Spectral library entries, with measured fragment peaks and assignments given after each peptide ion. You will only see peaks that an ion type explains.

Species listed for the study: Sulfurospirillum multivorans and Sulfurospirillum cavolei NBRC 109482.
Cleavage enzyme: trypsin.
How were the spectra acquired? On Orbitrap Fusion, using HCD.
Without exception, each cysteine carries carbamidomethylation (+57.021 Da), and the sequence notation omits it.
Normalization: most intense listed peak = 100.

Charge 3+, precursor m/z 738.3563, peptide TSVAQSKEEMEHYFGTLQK
110.071[56.31] [Imm-H],120.081[16.24] [Imm-F],129.102[98.57] [y1-H2O],130.086[35.06] [y1-NH3],136.076[24.68] [Imm-Y],143.118[13.75] [VA-CO internal],147.113[70.33] [y1],161.092[41.61] [a2],171.076[20.11] [b2-H2O],171.113[20.92] [VA internal],
187.144[18.18] [TL-CO internal],189.087[64.43] [b2],200.103[13.71] [AQ internal],215.139[16.29] [TL internal],216.134[14.24] [SK internal],257.161[23.89] [y2-H2O],258.145[42.33] [y2-NH3],270.145[91.68] [b3-H2O],275.171[28.60] [y2],288.155[43.21] [b3],
359.193[24.52] [b4],388.255[14.16] [y3],489.304[12.10] [y4],497.262[27.81] [y8++],546.326[32.71] [y5],642.641[24.52] [y16+++],675.664[36.43] [y17+++],679.307[38.85] [b12++],693.394[56.82] [y6],704.674[22.12] [y18+++],
732.354[22.14] [precursor-H2O+++],747.341[12.27] [y12-H2O++],756.347[16.55] [y12++],760.838[21.86] [b13++],820.395[19.54] [y13++],856.458[59.65] [y7],863.911[60.13] [y14++],904.402[35.85] [b16-H2O++],913.408[15.50] [b16++],918.935[17.75] [y15-H2O++],
919.430[45.05] [y15-NH3++],927.940[24.35] [y15++],954.951[17.08] [y16-NH3++],960.462[11.53] [b9],960.944[13.17] [b17-H2O++],963.458[100.00] [y16++],993.516[29.38] [y8],1012.992[30.15] [y17++],1220.548[16.87] [b11]
How sure: 0.99

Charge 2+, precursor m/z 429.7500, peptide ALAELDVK
129.102[13.78] [y1-H2O],130.086[4.79] [y1-NH3],147.113[15.34] [y1],157.134[100.00] [a2],173.092[4.86] [AE-CO internal],185.129[35.67] [b2],201.087[17.68] [AE internal],201.123[3.03] [LD-CO internal],228.171[2.85] [a3],229.118[2.60] [LD internal],
246.181[31.30] [y2],256.166[2.52] [b3],314.171[4.86] [LAE internal],328.187[1.70] [LDV internal],340.151[3.46] [ELD-H2O internal],343.198[1.03] [y3-H2O],358.161[4.32] [ELD internal],361.208[9.84] [y3],457.230[1.14] [ELDV internal],474.293[13.60] [y4],
585.325[2.95] [y5-H2O],603.336[11.68] [y5],656.367[1.23] [y6-H2O],674.373[52.34] [y6],787.458[2.79] [y7]
How sure: 0.99

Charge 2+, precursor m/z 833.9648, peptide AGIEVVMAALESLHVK
110.071[8.47] [Imm-H],129.102[16.30] [y1-H2O],130.086[6.06] [y1-NH3],143.118[5.23] [GI-CO internal],147.113[10.89] [y1],171.113[6.99] [GI internal],183.113[5.22] [SL-H2O internal],201.123[9.58] [SL internal],214.155[5.27] [a3],229.118[9.27] [EV internal],
237.135[7.02] [HV internal],242.150[25.73] [b3],243.134[11.39] [IE internal],246.181[6.96] [y2],300.155[10.91] [GIE internal],310.176[5.55] [EVV-H2O internal],328.186[6.01] [EVV internal],342.203[7.45] [IEV internal],343.197[12.08] [a4],353.182[8.62] [b4-H2O],
371.193[52.00] [b4],383.240[30.30] [y3],399.224[8.59] [GIEV internal],442.266[27.83] [a5],452.250[6.33] [b5-H2O],470.261[49.76] [b5],496.325[10.66] [y4],541.335[12.04] [a6],569.330[20.00] [b6],583.357[20.37] [y5],
694.390[5.57] [y6-H2O],700.371[9.80] [b7],712.400[25.15] [y6],771.408[9.06] [b8],825.484[30.40] [y7],842.445[7.89] [b9],896.521[57.13] [y8],967.558[67.68] [y9],1098.599[100.00] [y10],1197.667[78.81] [y11],
1296.736[25.88] [y12],1425.779[8.18] [y13]
How sure: 0.99

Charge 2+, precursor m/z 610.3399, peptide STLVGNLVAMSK
129.102[8.70] [y1-H2O],130.086[3.36] [y1-NH3],147.113[8.26] [y1],161.092[11.25] [a2],171.076[12.81] [b2-H2O],171.113[2.08] [VA internal],185.165[18.23] [LV-CO internal],187.144[3.92] [TL-CO internal],189.087[20.46] [b2],213.160[7.57] [LV internal],
215.139[3.67] [TL internal],216.134[2.68] [y2-H2O],234.145[13.33] [y2],271.140[2.23] [VGN internal],284.160[67.43] [b3-H2O],285.155[4.88] [GNL internal],302.171[20.07] [b3],365.185[13.10] [y3],373.245[3.84] [a4],384.224[6.38] [LVGN internal],
401.239[3.11] [b4],436.222[27.47] [y4],535.291[13.22] [y5],648.376[7.97] [y6],762.418[9.86] [y7],801.431[1.94] [y8-H2O],802.410[2.20] [y8-NH3],819.440[100.00] [y8],918.508[54.10] [y9],1031.593[18.04] [y10]
How sure: 0.99

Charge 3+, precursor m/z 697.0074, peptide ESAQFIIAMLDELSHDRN
120.081[21.97] [Imm-F],157.134[11.96] [IA-CO internal],175.090[12.43] [AM-CO internal],185.128[26.34] [IA internal],189.087[25.22] [a2],199.071[40.23] [b2-H2O],199.181[26.78] [II-CO internal],200.103[69.97] [AQ internal],203.085[15.78] [AM internal],217.082[22.30] [b2],
227.175[20.30] [II internal],233.165[39.50] [FI-CO internal],248.139[11.29] [QF-CO internal],261.160[47.02] [FI internal],270.108[44.58] [b3-H2O],276.134[19.15] [QF internal],287.135[67.58] [SAQ internal],289.162[31.52] [y2],298.212[26.34] [IIA internal],316.169[25.00] [IAM internal],
347.171[21.85] [AQF internal],374.244[18.69] [FII internal],389.218[12.66] [QFI internal],398.167[86.52] [b4-H2O],404.189[22.55] [y3],416.178[12.14] [b4],429.253[12.22] [IIAM internal],445.281[14.18] [FIIA internal],541.248[36.99] [y4],545.236[56.93] [b5-H2O],
549.763[29.96] [y9++],615.283[52.34] [y10++],628.280[86.23] [y5],650.802[98.00] [y11++],698.832[10.86] [y12-NH3++],707.344[100.00] [y12++],741.364[42.48] [y6],763.886[52.49] [y13++],837.420[46.70] [y14++],870.408[44.53] [y7],
892.939[12.38] [y15-NH3++],968.408[11.36] [y8-NH3],985.434[92.82] [y8],1098.518[78.47] [y9],1229.559[45.43] [y10],1300.596[55.71] [y11],1413.681[20.67] [y12]
How sure: 0.99